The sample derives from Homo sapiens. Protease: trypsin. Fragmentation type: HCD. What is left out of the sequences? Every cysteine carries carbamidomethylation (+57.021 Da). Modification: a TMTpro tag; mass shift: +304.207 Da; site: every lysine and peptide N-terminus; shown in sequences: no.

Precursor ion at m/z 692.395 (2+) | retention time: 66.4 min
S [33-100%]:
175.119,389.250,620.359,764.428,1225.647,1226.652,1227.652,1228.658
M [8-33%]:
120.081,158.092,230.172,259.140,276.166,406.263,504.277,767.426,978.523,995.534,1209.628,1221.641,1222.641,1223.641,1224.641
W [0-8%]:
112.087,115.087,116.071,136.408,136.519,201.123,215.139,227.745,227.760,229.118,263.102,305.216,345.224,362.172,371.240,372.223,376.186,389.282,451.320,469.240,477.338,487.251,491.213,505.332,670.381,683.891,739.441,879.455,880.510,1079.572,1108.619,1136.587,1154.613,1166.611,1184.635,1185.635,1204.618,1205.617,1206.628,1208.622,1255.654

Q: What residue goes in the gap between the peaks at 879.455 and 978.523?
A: The match is valine (V): gap 99.068, residue mass 99.068.

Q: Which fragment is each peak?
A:
m/z 175.119: y1 +R
m/z 276.166: y2 +T
m/z 389.250: y3 +L
m/z 504.277: y4 +D
m/z 764.428: y6 +FI
m/z 879.455: y7 +D
m/z 978.523: y8 +V
m/z 406.263: b1 +T
m/z 505.332: b2 +V
m/z 620.359: b3 +D
m/z 767.426: b4 +F
m/z 880.510: b5 +I
m/z 995.534: b6 +D
m/z 1108.619: b7 +L
m/z 158.092: y1-17
m/z 259.140: y2-17
m/z 371.240: y3-18
m/z 372.223: y3-17
m/z 487.251: y4-17
m/z 477.338: a2
m/z 201.123: ID-28 internal
m/z 215.139: LT internal
m/z 229.118: ID internal
m/z 263.102: DF internal
m/z 362.172: VDF internal
m/z 376.186: DFI internal
m/z 491.213: DFID internal
m/z 112.087: imm(R-17)
m/z 120.081: imm(F)
m/z 305.216: tag ion

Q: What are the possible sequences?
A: TVDFIDLTR
Conf.: 99%

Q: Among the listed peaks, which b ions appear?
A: b1, b2, b3, b4, b5, b6 and b7.

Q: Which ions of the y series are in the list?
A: y1, y2, y3, y4, y6, y7 and y8.

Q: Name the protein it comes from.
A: Isoform 5 of SUMO-interacting motif-containing protein 1 (SIMC1, Q8NDZ2-5), residues 42 to 50.

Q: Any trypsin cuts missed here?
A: None were missed.